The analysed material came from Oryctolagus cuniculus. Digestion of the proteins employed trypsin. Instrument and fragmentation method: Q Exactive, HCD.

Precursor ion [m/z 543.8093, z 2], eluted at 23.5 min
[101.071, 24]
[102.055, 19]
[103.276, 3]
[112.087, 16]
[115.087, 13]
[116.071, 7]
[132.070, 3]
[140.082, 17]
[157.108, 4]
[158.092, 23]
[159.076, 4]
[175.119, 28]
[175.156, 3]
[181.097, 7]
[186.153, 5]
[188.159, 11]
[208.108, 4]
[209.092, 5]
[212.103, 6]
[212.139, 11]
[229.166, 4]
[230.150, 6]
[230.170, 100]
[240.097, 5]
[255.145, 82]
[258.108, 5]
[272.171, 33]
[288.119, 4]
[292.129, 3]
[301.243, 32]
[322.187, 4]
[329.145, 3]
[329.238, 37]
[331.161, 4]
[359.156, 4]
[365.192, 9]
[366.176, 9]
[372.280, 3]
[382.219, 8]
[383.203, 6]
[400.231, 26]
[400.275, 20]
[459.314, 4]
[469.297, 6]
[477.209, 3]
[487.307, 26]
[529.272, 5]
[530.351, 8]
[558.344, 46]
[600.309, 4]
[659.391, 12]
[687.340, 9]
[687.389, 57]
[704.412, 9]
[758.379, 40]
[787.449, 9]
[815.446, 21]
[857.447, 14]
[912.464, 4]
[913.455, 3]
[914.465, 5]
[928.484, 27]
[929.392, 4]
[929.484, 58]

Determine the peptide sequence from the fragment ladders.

The neutral mass of the precursor (m/z 543.8093, 2+) is 1085.604 Da.

Here is the y series, read from the C-terminus and starting from water plus a proton (19.018):
y1 175.119: +156.101 = R
y2 272.171: +97.052 = P
y3 400.231: +128.060 = Q
y4 529.272: +129.041 = E
y5 600.309: +71.037 = A
y6 687.340: +87.031 = S
y7 758.379: +71.039 = A
Whole peptide (MH+) minus the last y ion: 328.23 = V with the terminal +229.16

b series, reading in from the N-terminus, initial value a proton (1.007):
b1 329.238: +328.231 = V with the terminal +229.16
b2 400.275: +71.037 = A
b3 487.307: +87.032 = S
b4 558.344: +71.037 = A
b5 687.389: +129.045 = E
b6 815.446: +128.057 = Q
From the last b ion up to MH+ less water: 253.15 = a gap, perhaps P + R

The peptide matched here is (tmt)-VASAEQPR; its mass is calculated as 1085.603 Da.

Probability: 0.99
Peak labels: 230.170 [tag ion], 255.145 [y2-NH3+], 687.389 [b5+], 558.344 [b4+], 758.379 [y7+], 329.238 [b1+], 272.171 [y2+], 301.243 [a1+], 175.119 [y1+], 400.231 [y3+], 487.307 [b3+], 101.071 [immonium Q], 158.092 [y1-NH3+], 815.446 [b6+], 400.275 [b2+], 102.055 [immonium E], 112.087 [immonium R-NH3], 659.391 [a5+], 787.449 [a6+], 687.340 [y6+], 530.351 [a4+], 382.219 [y3-H2O+], 383.203 [y3-NH3+], 469.297 [b3-H2O+], 240.097 [int. EQ-H2O], 258.108 [int. EQ], 529.272 [y4+], 600.309 [y5+], 288.119 [int. SAE], 359.156 [int. ASAE], 459.314 [a3+], 159.076 [int. AS], 157.108 [y1-H2O+], 372.280 [a2+], 329.145 [int. AEQ]